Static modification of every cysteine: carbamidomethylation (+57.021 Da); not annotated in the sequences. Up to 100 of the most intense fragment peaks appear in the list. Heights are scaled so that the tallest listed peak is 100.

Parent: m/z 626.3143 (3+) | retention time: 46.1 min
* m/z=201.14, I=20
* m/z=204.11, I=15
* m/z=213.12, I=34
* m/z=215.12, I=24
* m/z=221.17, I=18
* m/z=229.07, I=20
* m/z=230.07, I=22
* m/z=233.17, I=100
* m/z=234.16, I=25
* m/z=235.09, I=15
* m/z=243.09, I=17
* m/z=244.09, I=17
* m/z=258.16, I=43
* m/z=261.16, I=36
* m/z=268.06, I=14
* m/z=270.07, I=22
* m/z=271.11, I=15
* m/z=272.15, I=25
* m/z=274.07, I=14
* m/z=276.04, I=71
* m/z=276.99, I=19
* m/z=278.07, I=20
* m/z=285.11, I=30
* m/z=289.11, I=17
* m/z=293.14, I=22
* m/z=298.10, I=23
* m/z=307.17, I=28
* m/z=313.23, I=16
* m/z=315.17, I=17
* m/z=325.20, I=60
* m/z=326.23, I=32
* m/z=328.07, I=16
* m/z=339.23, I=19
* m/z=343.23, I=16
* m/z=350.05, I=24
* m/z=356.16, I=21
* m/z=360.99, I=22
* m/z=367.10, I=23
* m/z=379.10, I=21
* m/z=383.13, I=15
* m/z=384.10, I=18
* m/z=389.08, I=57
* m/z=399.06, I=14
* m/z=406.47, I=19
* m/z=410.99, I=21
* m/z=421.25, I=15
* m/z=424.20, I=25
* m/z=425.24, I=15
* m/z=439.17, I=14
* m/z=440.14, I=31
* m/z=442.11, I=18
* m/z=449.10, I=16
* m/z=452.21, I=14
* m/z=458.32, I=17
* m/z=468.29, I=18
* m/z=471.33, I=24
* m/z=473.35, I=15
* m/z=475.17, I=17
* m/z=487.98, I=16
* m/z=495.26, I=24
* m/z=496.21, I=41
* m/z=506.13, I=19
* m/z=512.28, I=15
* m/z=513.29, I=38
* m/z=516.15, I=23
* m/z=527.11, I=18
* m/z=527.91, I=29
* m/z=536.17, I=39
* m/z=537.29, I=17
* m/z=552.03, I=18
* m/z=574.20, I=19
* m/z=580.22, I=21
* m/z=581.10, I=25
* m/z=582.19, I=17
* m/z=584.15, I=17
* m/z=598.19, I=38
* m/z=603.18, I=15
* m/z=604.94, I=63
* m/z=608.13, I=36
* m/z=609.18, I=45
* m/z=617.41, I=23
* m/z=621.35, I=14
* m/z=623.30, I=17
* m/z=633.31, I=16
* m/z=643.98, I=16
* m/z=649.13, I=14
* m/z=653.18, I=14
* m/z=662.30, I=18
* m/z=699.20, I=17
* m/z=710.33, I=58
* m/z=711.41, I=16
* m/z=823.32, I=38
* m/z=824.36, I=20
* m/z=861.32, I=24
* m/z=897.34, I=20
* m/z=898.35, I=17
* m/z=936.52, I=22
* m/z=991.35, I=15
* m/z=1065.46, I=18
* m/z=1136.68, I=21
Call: HM(+15.99)ACKPAELLSSFLEK (confidence 0.99)
Calculated mass: 1875.9223 Da
Share of listed intensity explained: 22%
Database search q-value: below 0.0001
Source protein: Uncharacterized protein YqjN (yqjN, P54551)
Organism: Bacillus subtilis
Precursor neutral mass: 1875.921 Da
Fragment ions: 276.04 -> y(2)+, 285.11 -> b(2)+, 328.07 -> a(3)+, 389.08 -> y(3)+, 471.33 -> b(8)++, 516.15 -> b(4)+, 527.91 -> b(9)++, 536.17 -> y(4)+, 537.29 -> y(4)+ isotope, 584.15 -> b(10)++, 617.41 -> y(11)++, 623.30 -> y(5)+, 710.33 -> y(6)+, 711.41 -> y(6)+ isotope, 823.32 -> y(7)+, 824.36 -> y(7)+ isotope, 936.52 -> y(8)+, 1065.46 -> y(9)+

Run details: The biological source of the sample is Bacillus subtilis subsp. subtilis NCIB 3610 = ATCC 6051 = DSM 10. Recorded for this sample: strain: NCIB 3610; material: pellicle biofilm cells; time: 32 h. Digested with trypsin. The fragmentation method was HCD. Low-resolution MS/MS; allow 0.5 m/z on fragment masses.